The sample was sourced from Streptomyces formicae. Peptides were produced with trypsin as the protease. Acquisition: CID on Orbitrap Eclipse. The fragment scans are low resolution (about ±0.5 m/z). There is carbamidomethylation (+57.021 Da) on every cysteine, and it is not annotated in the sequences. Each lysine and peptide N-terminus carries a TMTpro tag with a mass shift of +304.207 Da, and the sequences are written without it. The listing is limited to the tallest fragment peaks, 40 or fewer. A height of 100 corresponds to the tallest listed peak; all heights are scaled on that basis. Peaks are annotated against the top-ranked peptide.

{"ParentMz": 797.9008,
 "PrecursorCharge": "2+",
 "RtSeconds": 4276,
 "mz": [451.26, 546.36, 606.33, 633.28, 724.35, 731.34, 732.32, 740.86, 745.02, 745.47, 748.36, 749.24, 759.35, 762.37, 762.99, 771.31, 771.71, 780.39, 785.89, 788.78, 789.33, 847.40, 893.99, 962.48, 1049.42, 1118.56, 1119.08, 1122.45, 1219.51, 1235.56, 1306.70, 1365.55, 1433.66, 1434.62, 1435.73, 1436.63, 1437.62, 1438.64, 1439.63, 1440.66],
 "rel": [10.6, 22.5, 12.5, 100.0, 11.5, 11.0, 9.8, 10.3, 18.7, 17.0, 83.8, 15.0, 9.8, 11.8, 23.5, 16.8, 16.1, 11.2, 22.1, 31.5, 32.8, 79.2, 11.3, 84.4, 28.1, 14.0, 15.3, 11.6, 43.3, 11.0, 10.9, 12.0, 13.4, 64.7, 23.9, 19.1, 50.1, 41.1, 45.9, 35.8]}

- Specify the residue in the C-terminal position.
  The residue is arginine (R).

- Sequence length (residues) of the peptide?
  The peptide has 11 residues.

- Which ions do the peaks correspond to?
  546.36 is b3, 633.28 is y5, 731.34 is y6-NH3, 748.36 is y6, 749.24 is y6 isotope, 789.33 is precursor-H2O 2+, 847.40 is b5, 962.48 is b6, 1049.42 is y8, 1122.45 is b7, 1219.51 is y10, 1235.56 is b8, 1306.70 is b9

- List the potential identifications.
  - AGLWDDCLANR: 99%

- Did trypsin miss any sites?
  Missed cleavages: none.

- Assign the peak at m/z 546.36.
  It is b3 at m/z 546.36: the first 3 residues (AGL), charge 1+.

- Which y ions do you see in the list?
  y5, y6, y8 and y10.

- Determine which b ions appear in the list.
  b3, b5, b6, b7, b8 and b9.